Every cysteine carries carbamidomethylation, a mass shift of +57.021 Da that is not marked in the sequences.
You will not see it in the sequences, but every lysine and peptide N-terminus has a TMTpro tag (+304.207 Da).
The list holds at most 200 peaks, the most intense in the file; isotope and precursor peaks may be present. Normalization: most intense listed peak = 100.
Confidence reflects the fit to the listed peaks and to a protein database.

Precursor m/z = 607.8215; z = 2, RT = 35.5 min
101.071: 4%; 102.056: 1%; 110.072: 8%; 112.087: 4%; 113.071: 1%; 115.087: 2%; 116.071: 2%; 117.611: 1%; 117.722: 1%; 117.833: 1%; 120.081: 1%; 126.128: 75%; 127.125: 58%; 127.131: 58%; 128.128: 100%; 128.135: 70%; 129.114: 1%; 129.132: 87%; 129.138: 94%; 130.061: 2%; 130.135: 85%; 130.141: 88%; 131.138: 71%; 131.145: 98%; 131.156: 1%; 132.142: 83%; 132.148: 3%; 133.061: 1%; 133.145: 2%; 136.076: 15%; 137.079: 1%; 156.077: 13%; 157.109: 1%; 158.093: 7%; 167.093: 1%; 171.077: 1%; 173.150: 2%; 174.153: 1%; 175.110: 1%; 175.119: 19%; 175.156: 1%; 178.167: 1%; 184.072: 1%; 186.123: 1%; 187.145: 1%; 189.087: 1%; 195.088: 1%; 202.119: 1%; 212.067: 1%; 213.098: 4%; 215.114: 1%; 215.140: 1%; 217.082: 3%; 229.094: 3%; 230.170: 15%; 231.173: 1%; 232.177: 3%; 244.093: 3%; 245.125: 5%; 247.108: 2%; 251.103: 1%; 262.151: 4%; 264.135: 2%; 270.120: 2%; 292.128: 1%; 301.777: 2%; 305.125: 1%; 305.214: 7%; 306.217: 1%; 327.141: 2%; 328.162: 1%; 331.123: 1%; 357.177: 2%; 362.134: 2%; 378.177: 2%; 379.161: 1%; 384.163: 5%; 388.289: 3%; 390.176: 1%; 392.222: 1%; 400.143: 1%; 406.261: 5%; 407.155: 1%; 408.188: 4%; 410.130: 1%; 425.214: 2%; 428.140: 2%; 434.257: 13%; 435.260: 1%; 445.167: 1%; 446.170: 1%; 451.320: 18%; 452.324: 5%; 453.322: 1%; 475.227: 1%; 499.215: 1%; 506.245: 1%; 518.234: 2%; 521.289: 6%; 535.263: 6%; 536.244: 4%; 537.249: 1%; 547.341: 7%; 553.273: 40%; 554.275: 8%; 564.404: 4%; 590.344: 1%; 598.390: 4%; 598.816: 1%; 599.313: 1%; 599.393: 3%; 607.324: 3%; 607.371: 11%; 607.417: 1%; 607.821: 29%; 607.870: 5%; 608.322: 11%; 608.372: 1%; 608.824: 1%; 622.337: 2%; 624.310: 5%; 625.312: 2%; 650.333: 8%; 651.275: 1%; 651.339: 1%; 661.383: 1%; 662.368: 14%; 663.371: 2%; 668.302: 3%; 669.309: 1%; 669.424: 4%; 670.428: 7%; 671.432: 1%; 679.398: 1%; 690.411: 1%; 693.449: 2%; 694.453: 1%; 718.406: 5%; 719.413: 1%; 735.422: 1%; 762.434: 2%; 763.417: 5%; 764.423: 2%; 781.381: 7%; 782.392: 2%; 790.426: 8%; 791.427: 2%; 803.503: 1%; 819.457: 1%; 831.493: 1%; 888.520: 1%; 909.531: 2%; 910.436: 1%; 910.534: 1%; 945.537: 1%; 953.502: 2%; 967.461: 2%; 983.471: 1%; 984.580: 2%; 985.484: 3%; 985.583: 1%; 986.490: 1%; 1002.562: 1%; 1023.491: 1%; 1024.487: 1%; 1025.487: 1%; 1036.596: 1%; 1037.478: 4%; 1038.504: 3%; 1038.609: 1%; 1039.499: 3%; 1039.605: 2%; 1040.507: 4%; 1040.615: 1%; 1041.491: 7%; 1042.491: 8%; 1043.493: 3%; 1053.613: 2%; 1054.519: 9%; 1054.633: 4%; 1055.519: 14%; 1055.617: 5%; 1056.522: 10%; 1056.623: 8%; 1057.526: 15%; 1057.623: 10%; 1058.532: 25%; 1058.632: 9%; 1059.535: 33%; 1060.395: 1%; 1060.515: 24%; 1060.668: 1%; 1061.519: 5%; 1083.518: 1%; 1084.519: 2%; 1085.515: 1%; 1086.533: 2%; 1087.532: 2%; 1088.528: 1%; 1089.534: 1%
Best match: EIGGGIGGGGH [highly likely, 90%]
Modifications: only the fixed ones
Molecular formula: C45[13C]7H84N14[15N]2O17
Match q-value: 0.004
Neutral mass: 1213.628 Da
Order taken from the database: none
Annotation:
  102.056 imm E
  110.072 imm H
  126.128 tag reporter
  127.125 tag reporter
  127.131 tag reporter
  128.128 tag reporter
  128.135 tag reporter
  129.132 tag reporter
  129.138 tag reporter
  130.135 tag reporter
  130.141 tag reporter
  131.138 tag reporter
  131.145 tag reporter
  132.142 tag reporter
  132.148 tag reporter
  133.145 tag reporter
  156.077 y1
  195.088 y2-H2O
  213.098 y2
  270.120 y3
  305.214 intact tag
  306.217 intact tag iso1
  327.141 y4
  384.163 y5
  406.261 a1
  434.257 b1
  435.260 b1 iso1
  547.341 b2
  598.816 precursor-H2O²⁺
  599.313 precursor-H2O²⁺ iso1
  661.383 b4
  690.411 a5
  718.406 b5
  719.413 b5 iso1
  831.493 b6
  945.537 b8
  1002.562 b9
Apparently also in the isolation window: ELDQYSR [z=2] - y1 175.119, y2 262.151, y3 425.214, y4 553.273, b3 662.368, y5 668.302, y6 781.381, b4 790.426

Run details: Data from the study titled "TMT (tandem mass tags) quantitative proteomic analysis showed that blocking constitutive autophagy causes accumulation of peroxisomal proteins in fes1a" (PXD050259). Taxonomy: Arabidopsis thaliana. Sample details: material: seedlings; medium: MS solid medium. The protein sample was treated with trypsin for digestion. Instrument: Q Exactive HF; fragmentation: HCD.